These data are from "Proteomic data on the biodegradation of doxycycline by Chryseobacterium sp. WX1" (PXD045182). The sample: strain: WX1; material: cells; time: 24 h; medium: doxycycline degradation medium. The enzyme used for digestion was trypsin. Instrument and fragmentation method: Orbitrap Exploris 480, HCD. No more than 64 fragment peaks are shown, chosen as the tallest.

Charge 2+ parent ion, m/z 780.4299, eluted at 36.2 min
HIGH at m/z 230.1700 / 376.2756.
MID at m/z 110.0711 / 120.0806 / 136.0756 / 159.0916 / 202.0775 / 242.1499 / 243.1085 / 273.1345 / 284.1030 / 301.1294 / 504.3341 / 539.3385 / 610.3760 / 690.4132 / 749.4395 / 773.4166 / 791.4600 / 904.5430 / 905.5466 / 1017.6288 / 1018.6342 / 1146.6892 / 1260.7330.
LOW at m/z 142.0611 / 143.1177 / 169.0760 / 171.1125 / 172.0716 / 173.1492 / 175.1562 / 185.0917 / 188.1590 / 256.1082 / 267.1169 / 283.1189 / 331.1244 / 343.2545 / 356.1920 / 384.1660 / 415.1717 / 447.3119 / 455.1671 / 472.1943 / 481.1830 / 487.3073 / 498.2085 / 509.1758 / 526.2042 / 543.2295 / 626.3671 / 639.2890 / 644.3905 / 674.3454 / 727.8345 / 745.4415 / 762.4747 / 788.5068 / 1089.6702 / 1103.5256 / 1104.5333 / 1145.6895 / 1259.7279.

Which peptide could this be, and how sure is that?
NWNGAILTWQK[TMT6plex] (prob. 99%)

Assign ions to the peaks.
376.2756 (y1), 230.1700 (tag ion), 791.4600 (y4), 905.5466 (y5 13C), 904.5430 (y5), 690.4132 (y3), 504.3341 (y2), 273.1345 (a2), 159.0916 (imm(W)), 301.1294 (b2), 243.1085 (internal NGA), 1017.6288 (y6), 284.1030 (b2-NH3), 242.1499 (internal GAI), 526.2042 (b5-NH3), 1145.6895 (y8), 172.0716 (internal NG), 356.1920 (internal NGAI), 472.1943 (b4), 487.3073 (y2-NH3), 1259.7279 (y9), 415.1717 (b3), 455.1671 (b4-NH3), 283.1189 (b2-H2O), 543.2295 (b5), 639.2890 (b6-NH3)

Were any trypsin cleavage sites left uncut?
Missed cleavages: none.